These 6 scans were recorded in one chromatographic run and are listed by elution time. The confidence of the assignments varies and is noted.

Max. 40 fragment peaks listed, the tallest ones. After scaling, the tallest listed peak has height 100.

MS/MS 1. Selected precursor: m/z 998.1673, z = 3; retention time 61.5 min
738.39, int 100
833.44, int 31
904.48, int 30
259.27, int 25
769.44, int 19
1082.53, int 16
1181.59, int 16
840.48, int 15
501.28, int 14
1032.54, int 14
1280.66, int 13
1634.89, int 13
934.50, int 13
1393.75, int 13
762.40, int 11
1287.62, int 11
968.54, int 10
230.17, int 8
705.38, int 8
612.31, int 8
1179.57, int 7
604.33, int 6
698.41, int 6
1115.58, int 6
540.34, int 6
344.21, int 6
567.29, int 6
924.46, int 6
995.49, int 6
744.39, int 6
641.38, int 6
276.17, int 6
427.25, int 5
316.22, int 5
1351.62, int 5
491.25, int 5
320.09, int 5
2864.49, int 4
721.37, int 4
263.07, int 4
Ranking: unidentified

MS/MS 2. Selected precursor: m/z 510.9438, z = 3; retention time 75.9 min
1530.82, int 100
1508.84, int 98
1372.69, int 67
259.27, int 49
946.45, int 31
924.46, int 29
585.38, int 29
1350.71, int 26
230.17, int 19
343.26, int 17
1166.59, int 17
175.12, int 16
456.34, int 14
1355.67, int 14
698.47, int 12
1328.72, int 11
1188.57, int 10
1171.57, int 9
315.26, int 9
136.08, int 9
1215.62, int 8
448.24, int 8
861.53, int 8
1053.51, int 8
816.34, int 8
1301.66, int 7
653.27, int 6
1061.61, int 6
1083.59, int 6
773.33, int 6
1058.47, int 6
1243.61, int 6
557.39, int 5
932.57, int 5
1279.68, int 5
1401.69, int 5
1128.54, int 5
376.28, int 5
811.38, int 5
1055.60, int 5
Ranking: no reliable match

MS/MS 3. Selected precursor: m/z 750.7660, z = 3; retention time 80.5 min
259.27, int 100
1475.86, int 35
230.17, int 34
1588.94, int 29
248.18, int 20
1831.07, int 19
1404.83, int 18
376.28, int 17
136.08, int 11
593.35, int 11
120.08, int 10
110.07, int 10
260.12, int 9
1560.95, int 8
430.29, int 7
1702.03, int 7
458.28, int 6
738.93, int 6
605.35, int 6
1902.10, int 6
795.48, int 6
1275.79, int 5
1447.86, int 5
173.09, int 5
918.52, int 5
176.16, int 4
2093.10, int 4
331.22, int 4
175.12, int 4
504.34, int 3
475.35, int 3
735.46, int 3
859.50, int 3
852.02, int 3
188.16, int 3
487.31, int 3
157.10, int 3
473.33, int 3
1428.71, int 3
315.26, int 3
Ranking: no confident match

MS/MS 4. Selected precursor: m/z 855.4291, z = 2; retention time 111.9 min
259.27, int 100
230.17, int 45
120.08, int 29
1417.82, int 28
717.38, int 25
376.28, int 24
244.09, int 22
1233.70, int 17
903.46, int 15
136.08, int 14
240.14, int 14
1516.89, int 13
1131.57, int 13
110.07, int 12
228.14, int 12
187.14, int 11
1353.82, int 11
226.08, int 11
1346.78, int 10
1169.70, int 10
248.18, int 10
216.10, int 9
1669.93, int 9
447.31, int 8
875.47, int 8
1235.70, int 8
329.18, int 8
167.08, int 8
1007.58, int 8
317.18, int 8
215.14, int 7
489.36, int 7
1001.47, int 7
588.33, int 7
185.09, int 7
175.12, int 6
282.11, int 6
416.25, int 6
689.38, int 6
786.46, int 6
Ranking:
* (tmt)-WATEWIDPSFLD as its M+1 isotope (unlikely, 35%)
* (ac)-NSIDLLFEDNMK(tmt) (unlikely, 20%)
Another sequence also explains some of the peaks.
Ions assigned for the leading candidate: 120.08 is F immonium, 230.17 is cleaved tag, 416.25 is b1, 588.33 is b3, 689.38 is a4, 717.38 is b4, 875.47 is a5, 903.46 is b5, 1131.57 is b7

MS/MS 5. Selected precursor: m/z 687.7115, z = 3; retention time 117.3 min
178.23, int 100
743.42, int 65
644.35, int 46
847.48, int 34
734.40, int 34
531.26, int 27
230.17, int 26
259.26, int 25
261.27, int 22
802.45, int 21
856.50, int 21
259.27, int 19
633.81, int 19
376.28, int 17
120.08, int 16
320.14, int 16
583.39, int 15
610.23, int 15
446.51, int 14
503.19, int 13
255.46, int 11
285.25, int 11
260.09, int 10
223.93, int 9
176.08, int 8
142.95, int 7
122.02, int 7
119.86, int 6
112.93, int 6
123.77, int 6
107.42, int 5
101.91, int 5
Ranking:
* (tmt)-DADLVISGDVLFQGGIGR (probable, 90%)
Ions assigned: 120.08 is F immonium, 230.17 is cleaved tag, 260.09 is internal-SGD, 531.26 is b3, 644.35 is b4, 734.40 is y7, 743.42 is b5, 847.48 is y8, 856.50 is b6

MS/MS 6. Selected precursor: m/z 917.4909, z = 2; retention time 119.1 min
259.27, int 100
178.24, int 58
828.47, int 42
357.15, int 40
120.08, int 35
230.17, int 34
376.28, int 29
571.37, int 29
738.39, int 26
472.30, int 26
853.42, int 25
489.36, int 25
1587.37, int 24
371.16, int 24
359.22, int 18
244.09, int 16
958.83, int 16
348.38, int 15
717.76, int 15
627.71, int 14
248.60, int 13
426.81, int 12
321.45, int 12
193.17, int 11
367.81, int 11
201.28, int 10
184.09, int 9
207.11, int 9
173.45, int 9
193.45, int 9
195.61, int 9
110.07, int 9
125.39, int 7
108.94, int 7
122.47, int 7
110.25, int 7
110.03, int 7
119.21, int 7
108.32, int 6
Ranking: not identified

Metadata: Species: Bacillus subtilis PY79. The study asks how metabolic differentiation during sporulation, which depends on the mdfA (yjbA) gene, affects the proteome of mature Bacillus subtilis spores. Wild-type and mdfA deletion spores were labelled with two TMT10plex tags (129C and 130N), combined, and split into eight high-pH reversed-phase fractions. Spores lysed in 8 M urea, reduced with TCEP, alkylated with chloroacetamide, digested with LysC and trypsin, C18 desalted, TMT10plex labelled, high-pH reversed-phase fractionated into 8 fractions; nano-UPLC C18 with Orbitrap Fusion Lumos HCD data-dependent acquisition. Enzyme used for proteolysis: trypsin.